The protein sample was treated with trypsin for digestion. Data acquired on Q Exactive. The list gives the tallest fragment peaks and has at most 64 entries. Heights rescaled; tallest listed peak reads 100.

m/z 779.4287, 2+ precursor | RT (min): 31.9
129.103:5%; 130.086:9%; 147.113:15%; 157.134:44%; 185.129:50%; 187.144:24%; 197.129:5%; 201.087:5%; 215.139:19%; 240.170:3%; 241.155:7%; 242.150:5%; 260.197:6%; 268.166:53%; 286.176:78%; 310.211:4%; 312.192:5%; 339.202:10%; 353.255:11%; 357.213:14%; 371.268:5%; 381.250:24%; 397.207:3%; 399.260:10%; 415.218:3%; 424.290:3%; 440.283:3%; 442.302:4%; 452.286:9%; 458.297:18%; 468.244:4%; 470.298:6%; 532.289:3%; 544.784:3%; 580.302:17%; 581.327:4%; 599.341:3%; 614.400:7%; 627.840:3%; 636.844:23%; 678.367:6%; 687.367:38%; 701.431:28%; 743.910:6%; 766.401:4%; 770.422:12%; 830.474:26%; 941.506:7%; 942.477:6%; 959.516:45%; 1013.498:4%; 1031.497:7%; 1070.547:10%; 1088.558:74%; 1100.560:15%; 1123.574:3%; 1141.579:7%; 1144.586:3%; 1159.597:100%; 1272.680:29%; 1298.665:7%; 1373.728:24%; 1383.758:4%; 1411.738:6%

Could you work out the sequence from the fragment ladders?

A precursor at m/z 779.4287 with charge 2+ means a neutral mass of 1556.843 Da.

Start at 19.018 (water plus a proton) and follow the y series from the C-terminus:
y1 147.113: +128.095 = K
y2 260.197: +113.084 = L/I
y4 458.297: +198.100 = a gap consistent with P + T
y5 614.400: +156.103 = R
y6 701.431: +87.031 = S
y7 830.474: +129.043 = E
y8 959.516: +129.042 = E
y9 1088.558: +129.042 = E
y10 1159.597: +71.039 = A
y11 1272.680: +113.083 = L/I
y12 1373.728: +101.048 = T
Last y ion to whole peptide (MH+): 184.12 = a gap consistent with A + L/I

b series from the N-terminal end, starting value H+ (1.007):
b2 185.129: +184.122 = a gap consistent with A + L/I
b3 286.176: +101.047 = T
b4 399.260: +113.084 = L/I
b5 470.298: +71.038 = A
b6 599.341: +129.043 = E
b? 1100.560: +501.219 = a gap of unknown composition
b? 1298.665: +198.105 = a gap consistent with P + T
b? 1411.738: +113.073 = L/I
Step from the last b ion to MH+ less water: 128.10 = K

Putting the steps together: [184.122 Da]TLAEEESR[198.105 Da]LK. This is not a full sequence. Mass does not tell L from I, so L stands for either.

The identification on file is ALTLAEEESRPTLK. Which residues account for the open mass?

184.122: AL, 184.121 by calculation
198.105: PT, 198.100 by calculation
The peptide's calculated mass is 1556.841 Da.

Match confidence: confident
Identified fragments:
* 129.103 = y1-H2O
* 130.086 = y1-NH3
* 147.113 = y1
* 157.134 = a2
* 185.129 = b2
* 187.144 = int. LT-CO
* 197.129 = int. LT-H2O
* 201.087 = int. AE
* 215.139 = int. LT
* 260.197 = y2
* 268.166 = b3-H2O
* 286.176 = b3
* 312.192 = int. PTL
* 371.268 = a4
* 381.250 = b4-H2O
* 399.260 = b4
* 415.218 = int. TLAE
* 440.283 = y4-H2O
* 442.302 = a5
* 452.286 = b5-H2O
* 458.297 = y4
* 470.298 = b5
* 544.784 = y9(2+)
* 580.302 = y10(2+)
* 581.327 = b6-H2O
* 599.341 = b6
* 614.400 = y5
* 627.840 = y11-H2O(2+)
* 636.844 = y11(2+)
* 678.367 = y12-H2O(2+)
* 687.367 = y12(2+)
* 701.431 = y6
* 743.910 = y13(2+)
* 770.422 = prec-H2O(2+)
* 830.474 = y7
* 941.506 = y8-H2O
* 959.516 = y8
* 1070.547 = y9-H2O
* 1088.558 = y9
* 1100.560 = b10
* 1141.579 = y10-H2O
* 1159.597 = y10
* 1272.680 = y11
* 1298.665 = b12
* 1373.728 = y12
* 1411.738 = b13